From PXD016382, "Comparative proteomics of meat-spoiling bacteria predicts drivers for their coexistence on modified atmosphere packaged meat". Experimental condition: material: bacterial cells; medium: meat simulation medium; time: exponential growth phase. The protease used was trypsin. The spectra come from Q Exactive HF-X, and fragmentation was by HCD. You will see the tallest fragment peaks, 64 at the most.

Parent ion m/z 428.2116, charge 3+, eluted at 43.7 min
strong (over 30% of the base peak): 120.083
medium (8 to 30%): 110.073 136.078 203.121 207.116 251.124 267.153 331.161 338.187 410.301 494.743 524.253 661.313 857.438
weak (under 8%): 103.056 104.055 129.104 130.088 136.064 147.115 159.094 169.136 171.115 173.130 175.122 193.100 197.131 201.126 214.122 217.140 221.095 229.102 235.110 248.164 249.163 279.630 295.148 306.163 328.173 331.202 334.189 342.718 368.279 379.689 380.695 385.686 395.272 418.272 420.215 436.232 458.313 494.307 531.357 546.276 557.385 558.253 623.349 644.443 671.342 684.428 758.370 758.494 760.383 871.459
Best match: FFMPVHGEYR (prob. 99%)
Modified residues: none; Theoretical neutral mass: 1281.5965 Da; Intensity explained: 63%; Backbone bonds with an ion: 7 of 9; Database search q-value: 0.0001; Order not shown by the fragments: G7-E8
Fragment ions: 104.055 [Imm-M], 110.073 [Imm-H], 120.083 [Imm-F], 136.078 [Imm-Y], 169.136 [internal-PV-CO], 175.122 [y1], 197.131 [internal-PV], 229.102 [internal-MP], 267.153 [a2], 295.148 [b2], 328.173 [internal-MPV], 331.161 [y5(2+)], 334.189 [internal-PVH], 338.187 [y2], 380.695 [y6(2+)], 420.215 [y7-H2O(2+)], 494.743 [y8(2+)], 524.253 [y4], 661.313 [y5], 760.383 [y6], 857.438 [y7]